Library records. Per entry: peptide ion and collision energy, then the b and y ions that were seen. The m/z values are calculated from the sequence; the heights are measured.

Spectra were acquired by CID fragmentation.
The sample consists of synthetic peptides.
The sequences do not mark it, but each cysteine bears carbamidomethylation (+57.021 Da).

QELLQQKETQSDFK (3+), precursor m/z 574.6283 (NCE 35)
854.389:16 y7,
797.410:5 y13^2,
788.386:5 b13^2,
732.888:47 y12^2,
725.346:26 y6,
714.852:42 b12^2,
676.346:53 y11^2,
624.299:16 y5,
619.804:100 y10^2,
612.335:21 b5,
555.775:58 y9^2,
496.240:11 y4,
491.746:21 y8^2,
371.193:5 b3,
294.181:100 y2

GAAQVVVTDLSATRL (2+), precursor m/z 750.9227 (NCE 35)
1213.642:8 b13,
1173.684:6 y11,
1112.595:7 b12,
1074.615:30 y10,
1041.557:20 b11,
975.547:30 y9,
954.525:19 b10,
876.479:30 y8,
841.441:8 b9,
775.431:20 y7,
726.414:14 b8,
722.412:8 y14^2,
686.893:31 y13^2,
685.375:100 b14^2,
660.404:12 y6,
651.375:6 y12^2,
625.367:22 b7,
587.346:4 y11^2,
547.320:17 y5,
537.811:2 y10^2,
526.298:13 b6,
460.288:20 y4,
438.743:1 y8^2,
427.230:8 b5,
389.251:9 y3,
328.162:2 b4,
288.203:8 y2

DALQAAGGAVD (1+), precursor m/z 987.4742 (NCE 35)
872.447:6 y10,
854.437:100 b10,
801.410:5 y9,
755.368:53 b9,
688.326:3 y8,
684.331:10 b8,
627.310:8 b7,
570.288:7 b6,
560.267:7 y7,
499.251:3 b5,
489.230:5 y6,
428.214:1 b4

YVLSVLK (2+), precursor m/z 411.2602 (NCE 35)
658.450:4 y6,
559.381:100 y5,
446.297:6 y4,
376.223:3 b3,
263.139:38 b2

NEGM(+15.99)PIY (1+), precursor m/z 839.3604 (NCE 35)
725.317:3 y6,
658.286:79 b6,
596.275:9 y5,
545.202:2 b5,
539.253:5 y4,
448.150:100 b4,
392.218:37 y3,
301.114:15 b3,
244.093:5 b2

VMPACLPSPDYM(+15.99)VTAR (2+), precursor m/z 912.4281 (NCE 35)
1593.740:1 y14,
1425.650:3 y12,
1265.620:6 y11,
1152.535:54 y10,
1055.483:2 y9,
968.451:5 y8,
862.894:3 y15^2,
856.406:3 b8,
797.374:100 y14^2,
756.371:2 y6,
672.321:18 b6,
559.237:1 b5

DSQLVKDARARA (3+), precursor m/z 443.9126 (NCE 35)
787.453:11 y7,
786.399:23 b7,
671.372:2 b6,
564.336:6 y10^2,
544.331:2 y5,
543.277:3 b5,
542.791:4 b10^2,
500.307:8 y9^2,
429.222:2 b8^2,
394.230:4 y7^2,
331.125:1 b3,
330.183:2 y6^2,
317.193:2 y3,
272.669:100 y5^2,
237.151:16 y4^2

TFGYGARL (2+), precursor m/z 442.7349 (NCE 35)
753.368:2 b7,
636.346:100 y6,
579.325:7 y5,
469.208:8 b4,
416.262:20 y4,
392.211:3 y7^2,
377.188:4 b7^2,
359.240:3 y3,
306.145:8 b3,
288.203:2 y2,
249.123:37 b2

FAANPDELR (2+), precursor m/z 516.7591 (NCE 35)
885.442:5 y8,
858.399:2 b8,
814.405:55 y7,
745.315:5 b7,
743.368:33 y6,
629.325:100 y5,
616.273:2 b6,
532.273:3 y4,
501.246:2 b5,
443.225:3 y8^2,
417.246:4 y3,
407.706:5 y7^2,
404.193:30 b4,
372.188:2 y6^2,
315.166:7 y5^2,
290.150:11 b3,
288.203:10 y2,
219.113:27 b2,
175.119:3 y1

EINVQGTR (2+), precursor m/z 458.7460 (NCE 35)
674.358:39 y6,
584.304:6 b5,
560.315:17 y5,
394.225:1 y7^2,
357.177:6 b3,
337.683:16 y6^2,
333.188:100 y3,
276.167:8 y2,
243.134:9 b2,
175.119:9 y1

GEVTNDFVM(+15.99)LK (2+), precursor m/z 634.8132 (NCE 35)
1122.514:15 b10,
1082.555:10 y9,
1009.430:14 b9,
983.487:80 y8,
882.439:53 y7,
862.394:24 b8,
768.396:34 y6,
763.326:7 b7,
653.369:26 y5,
616.257:15 b6,
606.302:2 y10^2,
541.781:100 y9^2,
506.301:31 y4,
501.230:6 b5,
492.247:10 y8^2,
441.723:2 y7^2,
407.232:66 y3,
387.187:19 b4,
286.140:18 b3,
260.197:9 y2,
187.071:4 b2

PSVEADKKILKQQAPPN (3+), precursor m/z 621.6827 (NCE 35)
1081.625:2 b10,
1008.584:3 y9,
968.541:2 b9,
895.500:6 y8,
883.494:20 y16^2,
865.994:6 b16^2,
855.457:3 b8,
839.978:15 y15^2,
817.467:26 b15^2,
790.444:17 y14^2,
782.416:11 y7,
768.941:100 b14^2,
733.422:15 b13^2,
727.362:6 b7,
725.922:11 y13^2,
690.404:3 y12^2,
669.393:3 b12^2,
654.321:3 y6,
632.890:18 y11^2,
605.364:6 b11^2,
599.267:17 b6,
568.843:6 y10^2,
541.316:12 b10^2,
504.795:3 y9^2,
484.774:8 b9^2,
484.240:1 b5,
428.232:4 b8^2,
413.203:3 b4,
398.203:3 y4,
327.166:49 y3,
284.160:2 b3,
230.114:12 y2,
185.092:1 b2

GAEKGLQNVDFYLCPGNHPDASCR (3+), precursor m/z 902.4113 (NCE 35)
1863.869:2 b17,
1808.748:1 y15,
1693.721:1 y14,
1595.752:15 b14,
1546.653:1 y13,
1435.722:13 b13,
1383.589:9 y12,
1324.603:3 y23^2,
1322.638:12 b12,
1270.505:22 y11,
1266.057:1 b23^2,
1224.563:7 y21^2,
1186.042:4 b22^2,
1160.515:100 y20^2,
1159.574:10 b11,
1142.526:7 b21^2,
1132.005:18 y19^2,
1110.474:95 y10,
1107.008:27 b20^2,
1075.463:16 y18^2,
1049.494:4 b19^2,
1013.422:23 y9,
1012.506:39 b10,
1011.433:28 y17^2,
1000.968:42 b18^2,
956.400:8 y8,
954.412:8 y16^2,
932.438:2 b17^2,
875.417:8 b16^2,
847.364:56 y14^2,
846.906:4 b15^2,
842.357:23 y7,
798.410:11 b8,
773.830:17 y13^2,
718.364:5 b13^2,
705.298:94 y6,
692.298:15 y12^2,
684.367:13 b7,
661.822:4 b12^2,
635.756:21 y11^2,
608.246:6 y5,
580.291:2 b11^2,
556.309:41 b6,
555.741:41 y10^2,
506.757:3 b10^2,
493.219:42 y4,
478.704:3 y8^2,
443.225:4 b5,
422.182:4 y3,
421.682:2 y7^2,
386.203:3 b4,
353.153:1 y6^2,
342.687:1 b7^2,
335.150:2 y2

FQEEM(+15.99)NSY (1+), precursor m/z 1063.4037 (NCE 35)
916.335:3 y7,
882.330:100 b7,
795.298:43 b6,
788.277:23 y6,
681.255:35 b5,
659.234:16 y5,
534.219:16 b4,
530.192:23 y4,
405.177:5 b3,
383.156:1 y3